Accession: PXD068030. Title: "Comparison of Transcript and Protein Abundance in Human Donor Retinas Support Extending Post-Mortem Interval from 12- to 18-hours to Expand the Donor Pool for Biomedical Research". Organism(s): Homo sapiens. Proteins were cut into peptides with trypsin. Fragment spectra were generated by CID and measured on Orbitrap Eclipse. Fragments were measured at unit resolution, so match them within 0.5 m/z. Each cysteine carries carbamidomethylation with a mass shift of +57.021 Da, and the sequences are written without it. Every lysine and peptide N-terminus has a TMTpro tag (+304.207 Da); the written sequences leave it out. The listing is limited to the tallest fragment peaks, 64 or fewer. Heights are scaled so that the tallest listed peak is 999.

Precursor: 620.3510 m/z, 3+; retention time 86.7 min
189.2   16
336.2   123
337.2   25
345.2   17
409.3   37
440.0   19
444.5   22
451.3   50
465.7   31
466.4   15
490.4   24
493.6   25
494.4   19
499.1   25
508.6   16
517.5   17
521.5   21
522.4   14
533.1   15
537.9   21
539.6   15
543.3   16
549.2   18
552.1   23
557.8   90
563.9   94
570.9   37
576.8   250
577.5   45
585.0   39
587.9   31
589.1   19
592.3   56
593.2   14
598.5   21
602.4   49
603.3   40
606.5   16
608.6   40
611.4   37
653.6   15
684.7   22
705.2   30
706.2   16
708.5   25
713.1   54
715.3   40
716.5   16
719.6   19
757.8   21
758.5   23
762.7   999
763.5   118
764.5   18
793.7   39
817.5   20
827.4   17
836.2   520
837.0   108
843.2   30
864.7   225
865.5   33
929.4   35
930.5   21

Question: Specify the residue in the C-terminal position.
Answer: L/I = leucine or isoleucine.

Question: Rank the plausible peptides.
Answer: ITQAVLGAHDGGVFGL (0.99)

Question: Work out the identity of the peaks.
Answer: 336.2 is y3 | 762.7 is b13^2 | 817.5 is b5 | 836.2 is b14^2 | 864.7 is b15^2 | 929.4 is y10